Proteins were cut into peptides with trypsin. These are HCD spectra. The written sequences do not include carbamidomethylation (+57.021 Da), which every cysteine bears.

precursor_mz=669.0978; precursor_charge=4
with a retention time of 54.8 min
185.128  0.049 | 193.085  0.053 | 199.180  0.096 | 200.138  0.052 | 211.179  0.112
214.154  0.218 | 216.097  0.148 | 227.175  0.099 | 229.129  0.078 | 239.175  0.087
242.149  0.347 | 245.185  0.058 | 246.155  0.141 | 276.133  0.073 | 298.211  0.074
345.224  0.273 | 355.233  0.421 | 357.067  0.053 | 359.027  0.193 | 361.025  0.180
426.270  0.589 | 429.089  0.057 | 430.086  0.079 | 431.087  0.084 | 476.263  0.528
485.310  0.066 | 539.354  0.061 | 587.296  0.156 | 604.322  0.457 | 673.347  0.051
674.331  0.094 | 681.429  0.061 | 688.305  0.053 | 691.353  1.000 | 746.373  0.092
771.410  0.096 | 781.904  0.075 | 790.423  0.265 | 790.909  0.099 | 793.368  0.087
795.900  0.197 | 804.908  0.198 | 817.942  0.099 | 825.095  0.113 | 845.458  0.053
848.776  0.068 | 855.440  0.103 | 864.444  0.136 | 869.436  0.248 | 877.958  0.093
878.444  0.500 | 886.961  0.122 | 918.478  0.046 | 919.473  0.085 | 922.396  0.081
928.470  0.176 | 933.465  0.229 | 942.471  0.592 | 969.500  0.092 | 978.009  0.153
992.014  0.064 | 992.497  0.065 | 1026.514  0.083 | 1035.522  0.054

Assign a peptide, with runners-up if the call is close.
EAFDRSFSVNLRSVFQVSQMVAR 0.99

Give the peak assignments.
216.097 [int SQ], 229.129 [y2-17], 246.155 [y2], 276.133 [int FQ], 345.224 [y3], 476.263 [y4], 587.296 [y5-17], 604.322 [y5], 673.347 [y6-18], 674.331 [y6-17], 688.305 [b6-18], 691.353 [y6], 746.373 [b13-18^2+], 790.423 [y7], 795.900 [b14-18^2+], 804.908 [b14^2+], 817.942 [y14^2+], 825.095 [y21^3+], 848.776 [y22^3+], 869.436 [b15-18^2+], 878.444 [b15^2+], 918.478 [y8], 922.396 [b8-18], 933.465 [b16-18^2+], 942.471 [b16^2+], 992.014 [b17^2+], 1026.514 [b18-18^2+], 1035.522 [b18^2+]

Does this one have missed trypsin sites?
The chain stayed uncut after R5 and R12, which makes 2.